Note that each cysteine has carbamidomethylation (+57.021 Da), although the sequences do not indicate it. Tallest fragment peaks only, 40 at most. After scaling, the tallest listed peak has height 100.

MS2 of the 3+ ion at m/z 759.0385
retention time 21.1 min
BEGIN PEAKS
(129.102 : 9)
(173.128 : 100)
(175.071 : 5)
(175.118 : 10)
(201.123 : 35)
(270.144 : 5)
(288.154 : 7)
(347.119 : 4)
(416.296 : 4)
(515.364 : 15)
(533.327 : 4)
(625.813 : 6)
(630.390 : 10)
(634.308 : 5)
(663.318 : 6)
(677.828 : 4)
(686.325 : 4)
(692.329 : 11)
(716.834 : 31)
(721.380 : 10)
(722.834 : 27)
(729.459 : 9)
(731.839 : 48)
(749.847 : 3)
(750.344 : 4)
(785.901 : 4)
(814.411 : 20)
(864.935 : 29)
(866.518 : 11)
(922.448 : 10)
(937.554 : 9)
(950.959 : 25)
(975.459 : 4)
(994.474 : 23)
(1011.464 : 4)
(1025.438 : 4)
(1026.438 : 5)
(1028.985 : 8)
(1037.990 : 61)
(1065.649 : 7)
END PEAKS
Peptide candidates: {"SLSSGDTGECTDKAHVDVKLR": "99%"}
Modifications: only the fixed ones
Theoretical neutral mass: 2274.0910 Da
Share of listed intensity explained: 70%
Observed mass: 2274.094 Da
Order not shown by the fragments: S1-L2, C10-D12, K19-L20
Fragment matches: 173.128: a2+ | 1037.990: y19++ | 201.123: b2+ | 864.935: y15++ | 950.959: y17++ | 814.411: y14++ | 515.364: y4+ | 866.518: y7+ | 692.329: y19+++ | 721.380: y12++ | 175.118: y1+ | 922.448: y16++ | 630.390: y5+ | 937.554: y8+ | 729.459: y6+ | 1028.985: y19-H2O++ | 1065.649: y9+ | 288.154: b3+ | 663.318: y18+++ | 270.144: b3-H2O+ | 175.071: SS internal | 785.901: y13++ | 347.119: SSGD internal | 416.296: y3+ | 533.327: y9++

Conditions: The enzyme used for digestion was trypsin. The instrument in this experiment was Q Exactive HF-X.